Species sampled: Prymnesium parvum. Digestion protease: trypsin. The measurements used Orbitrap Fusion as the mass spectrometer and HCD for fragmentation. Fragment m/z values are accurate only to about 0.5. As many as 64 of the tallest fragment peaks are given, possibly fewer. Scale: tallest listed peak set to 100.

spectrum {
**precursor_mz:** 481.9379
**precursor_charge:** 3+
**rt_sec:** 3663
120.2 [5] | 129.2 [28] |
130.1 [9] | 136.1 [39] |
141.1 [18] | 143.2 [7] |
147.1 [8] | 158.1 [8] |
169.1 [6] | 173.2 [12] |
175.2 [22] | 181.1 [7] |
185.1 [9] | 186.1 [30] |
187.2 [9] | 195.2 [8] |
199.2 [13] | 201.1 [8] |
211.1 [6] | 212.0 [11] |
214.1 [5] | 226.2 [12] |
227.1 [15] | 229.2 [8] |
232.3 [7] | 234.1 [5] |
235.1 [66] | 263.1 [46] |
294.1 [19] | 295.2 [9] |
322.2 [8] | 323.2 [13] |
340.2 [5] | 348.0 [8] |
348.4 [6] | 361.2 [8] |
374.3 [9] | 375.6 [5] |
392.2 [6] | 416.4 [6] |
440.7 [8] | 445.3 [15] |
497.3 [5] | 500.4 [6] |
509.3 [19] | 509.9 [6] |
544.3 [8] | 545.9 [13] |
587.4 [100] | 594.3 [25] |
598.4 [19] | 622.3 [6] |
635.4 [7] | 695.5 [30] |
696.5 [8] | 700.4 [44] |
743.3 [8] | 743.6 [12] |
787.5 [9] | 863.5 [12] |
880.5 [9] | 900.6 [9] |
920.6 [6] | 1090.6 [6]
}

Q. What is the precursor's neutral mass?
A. 1442.792 Da, i.e. (m/z − 1.00728) × 3.

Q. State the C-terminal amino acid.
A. That is arginine (R).

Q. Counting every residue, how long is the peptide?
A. A total of 15 residues.

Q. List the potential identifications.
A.
1) GGAAPPLHGGEVLLR [99%]

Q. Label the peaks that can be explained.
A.
mz,ion
158.1,a_3+ or y_1-NH3+
175.2,y_1+
186.1,b_3+
201.1,y_3++
229.2,a_4+
440.7,y_8++
497.3,y_9++
500.4,y_4+
545.9,y_10++
594.3,y_11++
635.4,b_14++
743.6,y_7+
863.5,y_8-NH3+
880.5,y_8+
1090.6,y_10+